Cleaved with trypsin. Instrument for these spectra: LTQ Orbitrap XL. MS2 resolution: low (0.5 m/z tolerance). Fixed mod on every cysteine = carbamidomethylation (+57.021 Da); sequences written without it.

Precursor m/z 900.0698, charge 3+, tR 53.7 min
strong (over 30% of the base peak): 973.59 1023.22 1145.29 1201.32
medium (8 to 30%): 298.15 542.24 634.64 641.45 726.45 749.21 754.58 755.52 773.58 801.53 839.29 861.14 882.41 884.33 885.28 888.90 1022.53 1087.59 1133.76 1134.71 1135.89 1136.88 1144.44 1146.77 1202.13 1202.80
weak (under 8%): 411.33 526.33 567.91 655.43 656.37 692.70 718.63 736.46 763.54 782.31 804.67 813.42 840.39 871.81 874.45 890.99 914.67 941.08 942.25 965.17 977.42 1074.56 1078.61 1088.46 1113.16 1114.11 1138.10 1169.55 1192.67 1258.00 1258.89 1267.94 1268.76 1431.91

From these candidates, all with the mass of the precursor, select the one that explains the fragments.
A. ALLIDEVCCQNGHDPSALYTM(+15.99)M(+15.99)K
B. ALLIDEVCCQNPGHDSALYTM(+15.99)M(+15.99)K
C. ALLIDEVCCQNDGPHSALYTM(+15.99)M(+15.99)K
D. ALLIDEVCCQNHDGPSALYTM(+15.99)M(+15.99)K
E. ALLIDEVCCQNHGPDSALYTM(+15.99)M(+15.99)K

C, ALLIDEVCCQNDGPHSALYTM(+15.99)M(+15.99)K. Matched b and y ions stand at 18 for A, 17 for B, 20 for C, 17 for D and 18 for E.

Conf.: almost certain
Peak assignments:
542.24	y(4)
634.64	y(11)^2+
749.21	y(13)^2+
1022.53	y(17)^2+
1144.44	y(19)^2+
763.54	y(19)^3+
1201.32	y(20)^2+
298.15	b(3)
411.33	b(4)
526.33	b(5)
655.43	b(6)
754.58	b(7)
914.67	b(8)
1074.56	b(9)
941.08	b(17)^2+
726.45	a(7)
1202.80	b(10) or b(21)^2+
755.52	b(7) 13C